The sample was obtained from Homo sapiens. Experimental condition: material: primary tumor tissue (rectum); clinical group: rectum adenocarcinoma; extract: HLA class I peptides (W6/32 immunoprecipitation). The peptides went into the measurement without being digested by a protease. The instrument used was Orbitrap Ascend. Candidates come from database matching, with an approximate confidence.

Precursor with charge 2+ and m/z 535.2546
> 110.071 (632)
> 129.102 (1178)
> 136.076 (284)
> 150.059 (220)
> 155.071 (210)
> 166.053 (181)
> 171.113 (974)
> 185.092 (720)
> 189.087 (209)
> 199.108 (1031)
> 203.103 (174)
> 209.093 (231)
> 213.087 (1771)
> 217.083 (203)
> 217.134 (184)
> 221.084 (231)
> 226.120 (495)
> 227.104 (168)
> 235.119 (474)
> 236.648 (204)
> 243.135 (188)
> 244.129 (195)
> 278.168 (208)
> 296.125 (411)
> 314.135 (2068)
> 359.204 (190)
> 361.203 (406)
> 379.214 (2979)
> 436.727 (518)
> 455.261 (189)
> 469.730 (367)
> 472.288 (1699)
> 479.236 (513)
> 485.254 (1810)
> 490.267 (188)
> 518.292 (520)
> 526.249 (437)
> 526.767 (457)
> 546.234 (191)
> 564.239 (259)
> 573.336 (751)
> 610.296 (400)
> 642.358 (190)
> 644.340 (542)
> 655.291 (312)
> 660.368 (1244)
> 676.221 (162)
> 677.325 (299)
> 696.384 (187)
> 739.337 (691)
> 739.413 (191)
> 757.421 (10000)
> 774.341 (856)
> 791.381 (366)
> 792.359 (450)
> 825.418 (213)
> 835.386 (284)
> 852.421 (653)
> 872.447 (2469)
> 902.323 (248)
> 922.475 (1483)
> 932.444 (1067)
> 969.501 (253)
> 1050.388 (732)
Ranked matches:
  HPVDDIDKM, probability 0.90
Mass error: +3.4 ppm
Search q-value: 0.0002
Protein's organism: Homo sapiens
Observed mass: 1068.495 Da
Stretches of unproven order: V3-D5
Ions assigned: 110.071 = imm H, 150.059 = y1+, 235.119 = b2+, 526.249 = precursor-H2O++, 546.234 = b5-H2O+, 564.239 = b5+, 677.325 = b6+, 774.341 = b7-H2O+, 792.359 = b7+, 835.386 = y7+, 932.444 = y8+